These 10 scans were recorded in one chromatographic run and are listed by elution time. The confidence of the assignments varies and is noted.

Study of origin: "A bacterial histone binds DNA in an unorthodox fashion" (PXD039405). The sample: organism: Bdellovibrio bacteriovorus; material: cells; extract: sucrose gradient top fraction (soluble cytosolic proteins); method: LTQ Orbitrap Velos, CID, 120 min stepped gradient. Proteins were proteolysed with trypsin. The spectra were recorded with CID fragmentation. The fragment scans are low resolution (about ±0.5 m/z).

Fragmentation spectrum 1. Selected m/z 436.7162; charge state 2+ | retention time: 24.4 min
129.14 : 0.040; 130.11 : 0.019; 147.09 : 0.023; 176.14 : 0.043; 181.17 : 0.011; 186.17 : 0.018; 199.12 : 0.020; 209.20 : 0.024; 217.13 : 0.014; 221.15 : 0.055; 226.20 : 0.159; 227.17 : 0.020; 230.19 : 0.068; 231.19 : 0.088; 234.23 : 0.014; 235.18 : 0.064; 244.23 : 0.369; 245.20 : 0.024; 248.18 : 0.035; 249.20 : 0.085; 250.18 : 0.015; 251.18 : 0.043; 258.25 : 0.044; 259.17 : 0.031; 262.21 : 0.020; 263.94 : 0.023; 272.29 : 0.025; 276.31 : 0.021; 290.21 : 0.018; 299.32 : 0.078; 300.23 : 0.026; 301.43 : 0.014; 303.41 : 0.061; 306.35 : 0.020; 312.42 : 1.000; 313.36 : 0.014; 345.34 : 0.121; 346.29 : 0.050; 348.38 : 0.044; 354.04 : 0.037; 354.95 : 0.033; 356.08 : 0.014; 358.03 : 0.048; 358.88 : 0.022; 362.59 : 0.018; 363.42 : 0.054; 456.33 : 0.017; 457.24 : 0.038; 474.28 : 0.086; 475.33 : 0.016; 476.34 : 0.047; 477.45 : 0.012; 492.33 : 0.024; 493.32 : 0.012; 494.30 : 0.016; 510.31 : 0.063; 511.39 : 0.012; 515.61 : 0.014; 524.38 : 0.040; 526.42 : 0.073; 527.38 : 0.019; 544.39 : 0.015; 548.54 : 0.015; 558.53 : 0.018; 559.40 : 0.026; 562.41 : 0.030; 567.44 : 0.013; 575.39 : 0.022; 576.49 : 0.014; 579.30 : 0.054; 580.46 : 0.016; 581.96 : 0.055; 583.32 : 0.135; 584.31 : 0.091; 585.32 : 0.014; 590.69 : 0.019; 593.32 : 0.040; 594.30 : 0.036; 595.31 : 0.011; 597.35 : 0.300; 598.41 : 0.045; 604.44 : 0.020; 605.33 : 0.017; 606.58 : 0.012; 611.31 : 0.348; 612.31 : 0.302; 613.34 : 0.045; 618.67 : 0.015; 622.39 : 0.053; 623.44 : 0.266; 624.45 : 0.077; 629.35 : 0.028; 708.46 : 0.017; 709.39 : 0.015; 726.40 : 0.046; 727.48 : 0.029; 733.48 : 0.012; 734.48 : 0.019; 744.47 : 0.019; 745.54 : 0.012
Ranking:
1. QFSEHPK (90%)
Modified residues: none
Calculated mass: 871.4188 Da
Bonds covered: 4 of 6
Order not shown by the fragments: Q1-F2, E4-H5
Explained peaks: 147.09 y1 +K | 244.23 y2 +P | 510.31 y4 +EH | 597.35 y5 +S | 276.31 b2 +QF | 629.35 b5 +SEH | 129.14 y1-H2O | 226.20 y2-H2O | 579.30 y5-H2O | 258.25 b2-H2O | 345.34 b3-H2O | 474.28 b4-H2O | 611.31 b5-H2O | 248.18 a2 | 475.33 b4-H2O iso1 | 511.39 y4 iso1 | 580.46 y5-H2O iso1 | 598.41 y5 iso1

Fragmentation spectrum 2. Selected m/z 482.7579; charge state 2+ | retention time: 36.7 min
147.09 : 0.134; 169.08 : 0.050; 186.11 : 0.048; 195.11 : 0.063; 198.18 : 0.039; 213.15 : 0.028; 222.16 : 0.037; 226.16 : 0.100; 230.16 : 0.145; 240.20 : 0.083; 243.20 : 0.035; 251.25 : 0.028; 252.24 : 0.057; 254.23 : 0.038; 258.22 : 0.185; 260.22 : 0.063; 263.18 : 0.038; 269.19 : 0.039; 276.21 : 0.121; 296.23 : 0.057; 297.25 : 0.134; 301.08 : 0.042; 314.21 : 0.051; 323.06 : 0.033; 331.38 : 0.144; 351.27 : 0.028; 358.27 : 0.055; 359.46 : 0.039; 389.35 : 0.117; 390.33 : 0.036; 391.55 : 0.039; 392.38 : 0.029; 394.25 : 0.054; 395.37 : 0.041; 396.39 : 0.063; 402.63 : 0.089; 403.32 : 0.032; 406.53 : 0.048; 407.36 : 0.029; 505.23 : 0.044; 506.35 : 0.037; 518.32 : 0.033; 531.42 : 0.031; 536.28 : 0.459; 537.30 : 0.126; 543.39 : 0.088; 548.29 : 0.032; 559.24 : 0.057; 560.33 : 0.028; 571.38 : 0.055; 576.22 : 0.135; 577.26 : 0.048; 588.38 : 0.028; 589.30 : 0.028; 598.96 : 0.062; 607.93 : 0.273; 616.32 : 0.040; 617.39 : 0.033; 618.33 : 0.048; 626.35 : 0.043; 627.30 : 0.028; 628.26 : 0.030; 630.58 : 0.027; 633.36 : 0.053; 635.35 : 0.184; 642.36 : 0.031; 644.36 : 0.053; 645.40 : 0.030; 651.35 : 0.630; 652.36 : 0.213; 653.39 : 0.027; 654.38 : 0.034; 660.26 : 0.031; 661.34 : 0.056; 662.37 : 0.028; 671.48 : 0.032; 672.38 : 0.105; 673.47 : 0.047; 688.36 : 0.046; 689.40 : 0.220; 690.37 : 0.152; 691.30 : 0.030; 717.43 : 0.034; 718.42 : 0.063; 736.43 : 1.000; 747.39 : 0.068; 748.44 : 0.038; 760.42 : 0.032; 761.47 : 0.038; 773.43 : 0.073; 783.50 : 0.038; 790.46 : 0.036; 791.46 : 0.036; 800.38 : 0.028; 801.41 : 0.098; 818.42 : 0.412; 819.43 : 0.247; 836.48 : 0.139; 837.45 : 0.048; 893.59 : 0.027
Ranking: none found

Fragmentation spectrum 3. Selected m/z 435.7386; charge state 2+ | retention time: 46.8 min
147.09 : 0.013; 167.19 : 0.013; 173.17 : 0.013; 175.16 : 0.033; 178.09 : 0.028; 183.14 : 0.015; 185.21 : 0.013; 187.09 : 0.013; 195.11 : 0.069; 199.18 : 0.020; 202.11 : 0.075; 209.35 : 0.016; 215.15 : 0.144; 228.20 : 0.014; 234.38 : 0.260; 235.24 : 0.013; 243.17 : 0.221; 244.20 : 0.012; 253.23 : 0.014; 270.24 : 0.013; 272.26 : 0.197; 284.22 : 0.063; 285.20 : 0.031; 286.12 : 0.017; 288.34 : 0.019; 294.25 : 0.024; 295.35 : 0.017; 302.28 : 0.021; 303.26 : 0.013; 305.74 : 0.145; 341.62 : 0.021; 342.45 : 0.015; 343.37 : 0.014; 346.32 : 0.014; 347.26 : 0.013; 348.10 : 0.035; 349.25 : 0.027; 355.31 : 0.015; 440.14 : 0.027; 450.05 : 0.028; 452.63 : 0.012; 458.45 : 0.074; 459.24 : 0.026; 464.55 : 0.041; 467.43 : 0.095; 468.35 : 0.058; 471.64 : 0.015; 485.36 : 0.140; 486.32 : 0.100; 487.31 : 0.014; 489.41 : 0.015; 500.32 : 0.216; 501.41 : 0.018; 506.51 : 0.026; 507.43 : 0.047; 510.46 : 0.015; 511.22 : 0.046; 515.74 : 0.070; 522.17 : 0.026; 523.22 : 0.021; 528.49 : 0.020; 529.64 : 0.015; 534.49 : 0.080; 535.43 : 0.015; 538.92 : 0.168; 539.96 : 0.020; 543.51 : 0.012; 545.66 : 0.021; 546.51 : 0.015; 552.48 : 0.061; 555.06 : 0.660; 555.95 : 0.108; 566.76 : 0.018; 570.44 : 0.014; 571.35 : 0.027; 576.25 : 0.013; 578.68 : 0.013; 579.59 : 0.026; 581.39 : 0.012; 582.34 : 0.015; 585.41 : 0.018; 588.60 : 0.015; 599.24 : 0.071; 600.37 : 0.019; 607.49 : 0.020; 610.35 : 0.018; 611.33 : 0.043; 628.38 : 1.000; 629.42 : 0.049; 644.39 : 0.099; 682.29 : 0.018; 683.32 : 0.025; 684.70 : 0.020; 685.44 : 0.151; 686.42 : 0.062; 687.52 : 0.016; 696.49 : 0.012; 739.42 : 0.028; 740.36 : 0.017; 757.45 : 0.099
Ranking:
1. IEQDIPR (90%)
Modified residues: none
Calculated mass: 869.4607 Da
Bonds covered: 5 of 6
Order not shown by the fragments: D4-I5
Explained peaks: 175.16 y1 +R | 272.26 y2 +P | 500.32 y4 +DI | 628.38 y5 +Q | 757.45 y6 +E | 243.17 b2 +IE | 599.24 b5 +QDI | 611.33 y5-NH3 | 305.74 y5-H2O++ | 739.42 y6-H2O | 215.15 a2 | 571.35 a5 | 501.41 y4 iso1 | 600.37 b5 iso1 | 629.42 y5 iso1

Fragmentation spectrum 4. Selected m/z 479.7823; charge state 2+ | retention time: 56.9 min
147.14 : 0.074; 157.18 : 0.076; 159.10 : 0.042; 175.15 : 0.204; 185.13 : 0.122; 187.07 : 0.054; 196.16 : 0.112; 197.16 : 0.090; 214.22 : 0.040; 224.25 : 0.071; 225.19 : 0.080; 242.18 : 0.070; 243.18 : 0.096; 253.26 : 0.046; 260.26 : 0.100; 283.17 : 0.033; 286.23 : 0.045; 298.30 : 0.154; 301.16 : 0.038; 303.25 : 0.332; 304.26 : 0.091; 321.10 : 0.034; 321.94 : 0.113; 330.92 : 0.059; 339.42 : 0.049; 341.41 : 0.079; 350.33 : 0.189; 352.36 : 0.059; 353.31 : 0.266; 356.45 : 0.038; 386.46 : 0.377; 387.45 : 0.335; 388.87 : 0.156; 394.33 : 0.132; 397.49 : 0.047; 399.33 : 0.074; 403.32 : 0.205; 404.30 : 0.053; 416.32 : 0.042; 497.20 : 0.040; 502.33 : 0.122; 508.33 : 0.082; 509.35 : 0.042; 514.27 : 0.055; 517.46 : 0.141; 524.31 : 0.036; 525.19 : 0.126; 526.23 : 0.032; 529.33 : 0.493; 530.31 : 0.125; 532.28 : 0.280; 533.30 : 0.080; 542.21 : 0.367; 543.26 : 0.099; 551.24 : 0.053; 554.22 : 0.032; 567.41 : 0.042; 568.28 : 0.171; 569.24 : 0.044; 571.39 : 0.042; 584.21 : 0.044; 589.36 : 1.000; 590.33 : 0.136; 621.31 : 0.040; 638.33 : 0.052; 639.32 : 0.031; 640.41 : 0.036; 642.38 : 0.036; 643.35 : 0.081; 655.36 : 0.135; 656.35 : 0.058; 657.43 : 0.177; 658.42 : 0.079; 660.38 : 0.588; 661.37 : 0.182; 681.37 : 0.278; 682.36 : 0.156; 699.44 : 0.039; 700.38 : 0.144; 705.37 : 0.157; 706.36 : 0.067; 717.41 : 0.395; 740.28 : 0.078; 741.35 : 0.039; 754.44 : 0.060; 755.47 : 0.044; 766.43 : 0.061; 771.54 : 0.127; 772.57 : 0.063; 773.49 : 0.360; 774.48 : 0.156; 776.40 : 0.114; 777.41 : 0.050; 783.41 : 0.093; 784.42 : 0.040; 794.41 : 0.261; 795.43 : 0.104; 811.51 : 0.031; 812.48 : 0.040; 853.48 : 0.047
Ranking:
1. LAGQSLEIK (95%)
Modified residues: none
Calculated mass: 957.5495 Da
Bonds covered: 6 of 8
Order not shown by the fragments: L1-A2, L6-E7
Explained peaks: 147.14 y1 +K | 260.26 y2 +I | 502.33 y4 +LE | 589.36 y5 +S | 717.41 y6 +Q | 185.13 b2 +LA | 812.48 b8 | 571.39 y5-H2O | 700.38 y6-NH3 | 224.25 b3-H2O | 681.37 b7-H2O | 794.41 b8-H2O | 157.18 a2 | 214.22 a3 | 590.33 y5 iso1

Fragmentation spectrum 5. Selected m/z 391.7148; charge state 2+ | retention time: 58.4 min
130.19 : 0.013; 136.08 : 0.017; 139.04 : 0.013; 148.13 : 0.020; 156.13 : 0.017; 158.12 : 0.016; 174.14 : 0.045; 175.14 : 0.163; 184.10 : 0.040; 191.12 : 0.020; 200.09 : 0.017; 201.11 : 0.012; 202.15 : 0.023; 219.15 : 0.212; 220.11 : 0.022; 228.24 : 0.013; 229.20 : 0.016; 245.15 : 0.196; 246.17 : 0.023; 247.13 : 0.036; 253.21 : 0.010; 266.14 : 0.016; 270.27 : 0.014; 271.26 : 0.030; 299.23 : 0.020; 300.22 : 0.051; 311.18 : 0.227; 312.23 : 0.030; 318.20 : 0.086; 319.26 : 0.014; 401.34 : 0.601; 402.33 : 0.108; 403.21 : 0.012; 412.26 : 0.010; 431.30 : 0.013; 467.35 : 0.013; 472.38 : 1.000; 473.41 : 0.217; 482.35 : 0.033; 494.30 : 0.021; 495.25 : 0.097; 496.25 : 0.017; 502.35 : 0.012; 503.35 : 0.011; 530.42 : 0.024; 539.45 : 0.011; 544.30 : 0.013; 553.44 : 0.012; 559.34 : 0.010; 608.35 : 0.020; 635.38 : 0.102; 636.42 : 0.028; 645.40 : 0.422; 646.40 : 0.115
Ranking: unidentified

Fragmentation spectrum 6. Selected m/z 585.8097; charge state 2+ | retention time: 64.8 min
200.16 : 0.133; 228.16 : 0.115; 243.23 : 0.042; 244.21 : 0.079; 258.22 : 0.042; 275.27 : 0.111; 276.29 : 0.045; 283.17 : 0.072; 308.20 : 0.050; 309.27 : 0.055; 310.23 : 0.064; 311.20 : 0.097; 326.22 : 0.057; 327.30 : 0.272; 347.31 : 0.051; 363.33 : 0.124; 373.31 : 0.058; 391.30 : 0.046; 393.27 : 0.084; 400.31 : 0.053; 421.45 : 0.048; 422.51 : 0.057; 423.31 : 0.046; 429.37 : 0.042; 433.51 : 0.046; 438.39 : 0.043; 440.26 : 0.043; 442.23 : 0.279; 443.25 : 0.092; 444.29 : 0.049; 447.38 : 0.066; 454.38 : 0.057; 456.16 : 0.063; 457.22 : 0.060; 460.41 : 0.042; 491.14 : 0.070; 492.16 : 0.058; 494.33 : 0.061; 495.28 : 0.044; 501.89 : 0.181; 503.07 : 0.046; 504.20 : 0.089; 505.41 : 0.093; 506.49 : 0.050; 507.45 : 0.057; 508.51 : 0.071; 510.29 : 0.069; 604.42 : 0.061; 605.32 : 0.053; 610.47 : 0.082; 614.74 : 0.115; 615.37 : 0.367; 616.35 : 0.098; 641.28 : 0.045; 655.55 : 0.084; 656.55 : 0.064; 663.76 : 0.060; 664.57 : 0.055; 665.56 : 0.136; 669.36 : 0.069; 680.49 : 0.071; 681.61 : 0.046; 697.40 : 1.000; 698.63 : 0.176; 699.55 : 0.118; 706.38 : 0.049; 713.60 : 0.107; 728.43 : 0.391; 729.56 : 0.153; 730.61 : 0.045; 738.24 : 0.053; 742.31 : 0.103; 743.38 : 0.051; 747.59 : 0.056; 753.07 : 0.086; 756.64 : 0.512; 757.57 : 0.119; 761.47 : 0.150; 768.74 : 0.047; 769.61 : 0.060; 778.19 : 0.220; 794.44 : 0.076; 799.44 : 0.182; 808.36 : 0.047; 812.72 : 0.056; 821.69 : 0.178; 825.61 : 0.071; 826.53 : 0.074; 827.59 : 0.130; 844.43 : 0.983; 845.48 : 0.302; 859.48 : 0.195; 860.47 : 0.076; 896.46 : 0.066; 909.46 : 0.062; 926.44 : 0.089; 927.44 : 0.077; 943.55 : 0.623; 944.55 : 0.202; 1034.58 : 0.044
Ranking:
1. NLVFSYGDKK (90%)
Modified residues: none
Calculated mass: 1169.6081 Da
Bonds covered: 6 of 9
Order not shown by the fragments: N1-L2, G7-D8
Explained peaks: 275.27 y2 +KK | 447.38 y4 +GD | 610.47 y5 +Y | 697.40 y6 +S | 844.43 y7 +F | 943.55 y8 +V | 228.16 b2 +NL | 327.30 b3 +V | 896.46 b8 | 258.22 y2-NH3 | 429.37 y4-H2O | 826.53 y7-H2O | 309.27 b3-H2O | 310.23 b3-NH3 | 706.38 b6-H2O | 200.16 a2 | 845.48 y7 iso1 | 944.55 y8 iso1

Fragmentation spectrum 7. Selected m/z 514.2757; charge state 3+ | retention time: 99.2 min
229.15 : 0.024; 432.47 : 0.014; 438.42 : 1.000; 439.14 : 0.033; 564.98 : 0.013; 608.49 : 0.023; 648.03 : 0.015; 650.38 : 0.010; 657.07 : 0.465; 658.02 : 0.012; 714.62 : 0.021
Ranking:
1. LDPSIEVHFVGTAR (90%)
Modified residues: none
Calculated mass: 1539.8045 Da
Bonds covered: 4 of 13
Order not shown by the fragments: S4-H8, F9-R14
Explained peaks: 650.38 y6 | 608.49 y11++ | 657.07 y12++ +P | 438.42 y12+++ | 714.62 y13++ +D

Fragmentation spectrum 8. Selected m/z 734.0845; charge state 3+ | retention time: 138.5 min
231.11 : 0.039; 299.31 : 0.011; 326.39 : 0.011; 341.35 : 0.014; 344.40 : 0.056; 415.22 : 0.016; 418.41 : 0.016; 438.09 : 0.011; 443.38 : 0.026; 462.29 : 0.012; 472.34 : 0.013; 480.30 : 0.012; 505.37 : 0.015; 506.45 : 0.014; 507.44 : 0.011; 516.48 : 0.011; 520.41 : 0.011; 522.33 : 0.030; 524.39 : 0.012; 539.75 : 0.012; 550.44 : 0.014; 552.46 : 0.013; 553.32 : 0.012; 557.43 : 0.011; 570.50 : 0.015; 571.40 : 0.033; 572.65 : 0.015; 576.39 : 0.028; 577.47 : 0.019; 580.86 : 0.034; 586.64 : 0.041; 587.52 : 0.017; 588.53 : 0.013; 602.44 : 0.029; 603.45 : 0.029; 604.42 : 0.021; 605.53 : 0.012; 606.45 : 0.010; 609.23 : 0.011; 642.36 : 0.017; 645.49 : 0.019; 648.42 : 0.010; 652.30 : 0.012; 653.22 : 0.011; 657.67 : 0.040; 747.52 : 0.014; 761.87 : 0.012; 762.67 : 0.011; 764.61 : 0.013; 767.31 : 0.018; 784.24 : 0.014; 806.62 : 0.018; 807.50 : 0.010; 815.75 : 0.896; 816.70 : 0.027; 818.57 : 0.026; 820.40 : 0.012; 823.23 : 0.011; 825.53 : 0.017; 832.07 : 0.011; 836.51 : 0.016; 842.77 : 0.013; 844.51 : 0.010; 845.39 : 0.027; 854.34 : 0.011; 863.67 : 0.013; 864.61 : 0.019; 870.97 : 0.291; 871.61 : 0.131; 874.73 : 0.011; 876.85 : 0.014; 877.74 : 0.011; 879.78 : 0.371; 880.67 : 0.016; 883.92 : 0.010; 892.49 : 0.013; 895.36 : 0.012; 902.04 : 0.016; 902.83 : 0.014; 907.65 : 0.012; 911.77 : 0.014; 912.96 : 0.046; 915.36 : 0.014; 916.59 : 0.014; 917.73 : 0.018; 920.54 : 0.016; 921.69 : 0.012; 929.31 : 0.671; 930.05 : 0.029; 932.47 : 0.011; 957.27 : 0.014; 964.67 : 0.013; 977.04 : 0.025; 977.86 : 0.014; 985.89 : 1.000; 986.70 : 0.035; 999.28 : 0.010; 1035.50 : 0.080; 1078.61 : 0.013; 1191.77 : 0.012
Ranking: not identified

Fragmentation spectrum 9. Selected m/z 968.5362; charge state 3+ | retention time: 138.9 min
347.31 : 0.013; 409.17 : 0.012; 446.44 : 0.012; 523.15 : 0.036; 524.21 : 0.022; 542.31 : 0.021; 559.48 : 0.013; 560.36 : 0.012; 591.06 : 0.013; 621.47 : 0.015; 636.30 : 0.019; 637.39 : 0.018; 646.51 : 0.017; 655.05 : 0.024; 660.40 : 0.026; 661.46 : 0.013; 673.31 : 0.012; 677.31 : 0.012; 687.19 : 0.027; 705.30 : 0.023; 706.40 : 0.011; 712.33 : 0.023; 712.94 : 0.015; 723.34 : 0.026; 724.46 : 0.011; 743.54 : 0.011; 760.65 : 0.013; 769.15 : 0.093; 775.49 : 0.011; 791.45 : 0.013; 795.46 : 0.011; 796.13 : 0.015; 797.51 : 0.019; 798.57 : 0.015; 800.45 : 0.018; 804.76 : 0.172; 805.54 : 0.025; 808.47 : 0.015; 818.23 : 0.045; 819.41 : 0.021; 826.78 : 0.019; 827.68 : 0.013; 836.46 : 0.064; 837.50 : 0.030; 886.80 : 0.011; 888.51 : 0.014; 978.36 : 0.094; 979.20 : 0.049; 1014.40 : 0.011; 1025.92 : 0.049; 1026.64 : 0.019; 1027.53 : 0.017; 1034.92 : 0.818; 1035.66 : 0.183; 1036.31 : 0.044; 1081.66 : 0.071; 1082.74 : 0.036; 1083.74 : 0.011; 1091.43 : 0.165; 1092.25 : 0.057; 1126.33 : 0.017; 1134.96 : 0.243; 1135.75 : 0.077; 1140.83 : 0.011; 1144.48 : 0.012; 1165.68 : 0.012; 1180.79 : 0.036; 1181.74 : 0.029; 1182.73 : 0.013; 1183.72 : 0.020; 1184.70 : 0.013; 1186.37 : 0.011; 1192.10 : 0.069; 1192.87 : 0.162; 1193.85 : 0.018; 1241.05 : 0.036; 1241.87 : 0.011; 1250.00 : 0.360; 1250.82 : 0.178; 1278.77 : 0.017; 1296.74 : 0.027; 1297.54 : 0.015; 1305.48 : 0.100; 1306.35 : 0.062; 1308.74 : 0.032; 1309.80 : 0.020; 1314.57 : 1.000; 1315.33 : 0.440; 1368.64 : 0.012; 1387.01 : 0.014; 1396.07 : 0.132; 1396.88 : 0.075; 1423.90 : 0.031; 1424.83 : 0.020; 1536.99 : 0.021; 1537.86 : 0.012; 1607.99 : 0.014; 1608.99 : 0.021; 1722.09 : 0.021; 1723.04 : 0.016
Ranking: unidentified

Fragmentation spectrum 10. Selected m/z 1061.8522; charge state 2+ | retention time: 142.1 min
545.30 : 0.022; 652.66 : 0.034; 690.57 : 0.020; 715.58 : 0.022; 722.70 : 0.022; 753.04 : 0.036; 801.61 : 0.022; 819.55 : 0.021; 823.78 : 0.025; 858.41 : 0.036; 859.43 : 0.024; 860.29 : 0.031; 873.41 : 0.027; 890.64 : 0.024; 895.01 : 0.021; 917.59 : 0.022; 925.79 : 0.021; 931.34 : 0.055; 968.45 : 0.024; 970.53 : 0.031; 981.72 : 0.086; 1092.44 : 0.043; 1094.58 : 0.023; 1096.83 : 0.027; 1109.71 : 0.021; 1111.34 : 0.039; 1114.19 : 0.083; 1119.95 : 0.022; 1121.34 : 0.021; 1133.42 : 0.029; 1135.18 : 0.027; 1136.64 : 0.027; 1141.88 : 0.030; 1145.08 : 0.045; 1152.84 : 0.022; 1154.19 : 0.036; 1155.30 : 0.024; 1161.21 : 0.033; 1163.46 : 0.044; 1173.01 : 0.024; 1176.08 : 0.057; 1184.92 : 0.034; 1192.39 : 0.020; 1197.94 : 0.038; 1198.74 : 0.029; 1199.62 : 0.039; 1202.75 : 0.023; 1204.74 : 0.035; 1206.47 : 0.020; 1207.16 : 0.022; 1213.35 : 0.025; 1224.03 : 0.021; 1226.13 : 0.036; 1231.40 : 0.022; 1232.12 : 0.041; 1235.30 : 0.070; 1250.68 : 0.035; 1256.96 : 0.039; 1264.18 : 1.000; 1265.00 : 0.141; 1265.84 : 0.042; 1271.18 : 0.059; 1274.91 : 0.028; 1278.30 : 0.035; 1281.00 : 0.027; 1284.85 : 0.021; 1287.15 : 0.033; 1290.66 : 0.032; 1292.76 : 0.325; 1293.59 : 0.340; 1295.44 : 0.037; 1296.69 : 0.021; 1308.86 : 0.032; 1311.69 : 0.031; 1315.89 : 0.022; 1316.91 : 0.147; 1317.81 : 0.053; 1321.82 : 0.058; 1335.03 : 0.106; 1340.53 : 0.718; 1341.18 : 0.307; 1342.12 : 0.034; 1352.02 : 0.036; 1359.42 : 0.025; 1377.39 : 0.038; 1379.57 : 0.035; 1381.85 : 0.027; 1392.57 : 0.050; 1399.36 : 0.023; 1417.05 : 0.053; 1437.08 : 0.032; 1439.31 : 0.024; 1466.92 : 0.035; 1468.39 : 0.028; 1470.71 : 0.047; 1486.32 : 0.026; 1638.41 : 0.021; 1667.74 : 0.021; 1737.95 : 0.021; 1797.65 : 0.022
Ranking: unknown